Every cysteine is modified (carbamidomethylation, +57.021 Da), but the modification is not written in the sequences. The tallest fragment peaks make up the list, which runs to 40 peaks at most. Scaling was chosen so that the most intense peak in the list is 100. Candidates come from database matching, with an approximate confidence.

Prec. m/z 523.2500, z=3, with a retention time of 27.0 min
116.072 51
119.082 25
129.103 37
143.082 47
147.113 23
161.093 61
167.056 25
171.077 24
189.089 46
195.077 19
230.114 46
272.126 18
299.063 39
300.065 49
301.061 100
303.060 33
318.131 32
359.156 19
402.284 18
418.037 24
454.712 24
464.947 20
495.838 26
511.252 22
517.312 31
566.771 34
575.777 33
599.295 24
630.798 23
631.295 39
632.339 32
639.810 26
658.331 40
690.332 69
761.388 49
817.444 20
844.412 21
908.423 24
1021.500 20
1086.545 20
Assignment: STTQELM(+15.99)EDDRVK
Chance of being right: 99%
Close rivals: none found
PTMs: oxidation on M7
Formula: C62H106N18O27S
Monoisotopic mass: 1566.7196 Da
Matched intensity: 58%
Bond coverage: 10 of 12
Protein: Epiplakin (EPPK1, P58107)
Species: Homo sapiens
Stretches of unproven order: S1-T2, R11-V12
Assigned peaks: y(11)++ = 690.332; a(2)+ = 161.093; y(6)+ = 761.388; internal-TQ = 230.114; b(2)+ = 189.089; y(11)-CH4SO++ = 658.331; y(10)-NH3++ = 631.295; y(1)-H2O+ = 129.103; y(9)-H2O++ = 566.771; y(9)++ = 575.777; y(5)+ = 632.339; y(4)+ = 517.312; y(10)++ = 639.810; b(2)-H2O+ = 171.077; y(7)++ = 454.712; y(7)+ = 908.423; y(10)-H2O++ = 630.798; y(1)+ = 147.113; y(8)++ = 511.252; y(9)-CH4SO+ = 1086.545; y(8)+ = 1021.500; internal-TQE = 359.156; y(3)+ = 402.284; b(3)-H2O+ = 272.126

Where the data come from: Material from Homo sapiens was analysed. Digest: trypsin. Fragmentation type: HCD.